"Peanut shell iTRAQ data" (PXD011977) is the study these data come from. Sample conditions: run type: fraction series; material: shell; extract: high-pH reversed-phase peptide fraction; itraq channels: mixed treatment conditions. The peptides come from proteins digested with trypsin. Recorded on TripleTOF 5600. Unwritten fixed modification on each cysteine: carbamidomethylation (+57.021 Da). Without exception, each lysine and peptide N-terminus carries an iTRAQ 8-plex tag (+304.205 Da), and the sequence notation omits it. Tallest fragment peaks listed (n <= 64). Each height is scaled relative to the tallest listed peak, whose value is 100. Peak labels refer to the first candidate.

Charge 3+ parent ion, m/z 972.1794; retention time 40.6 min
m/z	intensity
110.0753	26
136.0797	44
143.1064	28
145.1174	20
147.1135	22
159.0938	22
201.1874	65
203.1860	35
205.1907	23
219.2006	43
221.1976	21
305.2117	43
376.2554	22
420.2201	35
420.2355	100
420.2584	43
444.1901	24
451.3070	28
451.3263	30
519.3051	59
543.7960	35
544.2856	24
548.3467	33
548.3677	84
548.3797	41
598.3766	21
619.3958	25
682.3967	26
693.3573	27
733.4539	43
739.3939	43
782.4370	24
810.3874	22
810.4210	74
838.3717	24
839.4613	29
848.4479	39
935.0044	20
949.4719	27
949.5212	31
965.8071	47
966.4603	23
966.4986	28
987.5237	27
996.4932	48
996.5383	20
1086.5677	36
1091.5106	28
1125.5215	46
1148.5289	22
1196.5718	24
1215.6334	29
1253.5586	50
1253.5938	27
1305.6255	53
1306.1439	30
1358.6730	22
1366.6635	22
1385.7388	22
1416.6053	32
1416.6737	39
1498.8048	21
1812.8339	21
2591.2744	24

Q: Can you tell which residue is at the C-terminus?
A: Lysine [K].

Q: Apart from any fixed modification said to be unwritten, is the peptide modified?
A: The answer is no.

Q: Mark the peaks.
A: 420.2355 b1; 548.3677 y2; 810.4210 b5; 519.3051 b2; 996.4932 b6; 305.2117 intact tag; 733.4539 y4; 739.3939 b4; 1416.6737 b9; 1086.5677 y7; 543.7960 y7^2+; 949.5212 y6; 451.3263 y1; 1215.6334 y8; 966.4986 precursor-NH3^3+; 1091.5106 b16^2+; 693.3573 y10^2+; 1253.5938 b8; 619.3958 y3; 159.0938 imm(W); 1385.7388 y10; 1148.5289 b17^2+; 1498.8048 y11

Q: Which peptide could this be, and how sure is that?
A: DVYGAWEQYLGLEHTDNAPK 99%

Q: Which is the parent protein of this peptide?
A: ubiquitinyl hydrolase 1 (Ahy_A07g031608, A0A445C4I0), residues 1134 to 1153 (other genes whose proteins hold it: 1).